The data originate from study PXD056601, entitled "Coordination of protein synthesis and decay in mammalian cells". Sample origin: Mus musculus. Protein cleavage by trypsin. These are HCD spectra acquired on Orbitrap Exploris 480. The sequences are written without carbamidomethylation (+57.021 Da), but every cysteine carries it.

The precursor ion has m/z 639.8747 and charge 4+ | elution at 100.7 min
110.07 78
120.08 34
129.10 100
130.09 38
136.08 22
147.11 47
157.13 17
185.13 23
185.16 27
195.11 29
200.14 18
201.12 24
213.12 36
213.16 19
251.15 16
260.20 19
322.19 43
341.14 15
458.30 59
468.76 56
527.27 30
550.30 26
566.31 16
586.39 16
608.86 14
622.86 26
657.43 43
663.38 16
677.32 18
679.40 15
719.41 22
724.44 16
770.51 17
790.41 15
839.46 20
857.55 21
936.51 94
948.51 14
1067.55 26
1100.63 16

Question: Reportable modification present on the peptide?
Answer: None to report.

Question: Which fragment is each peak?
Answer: 147.11 -> y1 +K, 260.20 -> y2 +I, 458.30 -> y4 +PT, 586.39 -> y5 +K, 657.43 -> y6 +A, 770.51 -> y7 +L, 857.55 -> y8 +S, 1100.63 -> y10 +DQ, 185.13 -> b2 +IA, 322.19 -> b3 +H, 550.30 -> b5 +LD, 663.38 -> b6 +L, 566.31 -> b10++, 622.86 -> b11++ +I, 679.40 -> b12++ +L, 129.10 -> y1-H2O, 130.09 -> y1-NH3, 157.13 -> a2, 185.16 -> internal LV-CO, 200.14 -> internal AK, 201.12 -> internal SL, 213.16 -> internal LV, 251.15 -> internal HL, 341.14 -> internal PEN, 110.07 -> immonium H

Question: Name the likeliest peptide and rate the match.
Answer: IAHLDLKPENILVDQSLAKPTIK 0.99

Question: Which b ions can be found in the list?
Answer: b2, b3, b5, b6, b10, b11 and b12.

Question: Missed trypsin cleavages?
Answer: None were missed.